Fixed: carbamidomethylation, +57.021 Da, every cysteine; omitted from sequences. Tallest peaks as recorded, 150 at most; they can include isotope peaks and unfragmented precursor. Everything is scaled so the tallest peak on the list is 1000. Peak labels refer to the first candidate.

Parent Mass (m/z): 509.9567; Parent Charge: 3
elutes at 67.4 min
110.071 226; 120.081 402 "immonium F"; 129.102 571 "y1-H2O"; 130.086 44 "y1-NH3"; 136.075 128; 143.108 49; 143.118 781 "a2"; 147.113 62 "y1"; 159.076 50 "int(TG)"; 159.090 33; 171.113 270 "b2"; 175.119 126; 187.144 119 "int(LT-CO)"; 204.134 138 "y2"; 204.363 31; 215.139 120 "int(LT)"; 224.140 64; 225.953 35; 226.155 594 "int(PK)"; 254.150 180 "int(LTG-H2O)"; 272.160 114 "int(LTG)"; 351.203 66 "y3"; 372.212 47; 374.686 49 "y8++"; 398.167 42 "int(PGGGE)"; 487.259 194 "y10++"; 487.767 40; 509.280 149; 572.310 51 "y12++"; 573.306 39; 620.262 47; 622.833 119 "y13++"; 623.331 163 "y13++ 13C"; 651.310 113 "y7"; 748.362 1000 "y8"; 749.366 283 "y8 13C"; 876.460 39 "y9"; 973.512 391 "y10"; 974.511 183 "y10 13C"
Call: GILTGLPKPGGGEFGK
Certainty: 0.99
Alternative assignments: none
Elemental formula: C70H114N18O20 | Precursor error: +1.7 ppm | Backbone bonds with an ion: 10 of 15 | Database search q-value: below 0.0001 | From protein: Aconitate hydratase (LOC101254008, A0A3Q7HBK4) | Location: 106-121 | Taxon: Solanum lycopersicum | Residues whose order the peaks leave open: G1-I2, G5-L6, G10-E13

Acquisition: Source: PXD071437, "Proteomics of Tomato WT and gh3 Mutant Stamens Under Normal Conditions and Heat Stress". The sample analysed here came from Solanum lycopersicum. Sample conditions: strain: Micro-Tom; material: stamens from 10 mm floral buds. Digest: trypsin. Instrument for these spectra: Q Exactive.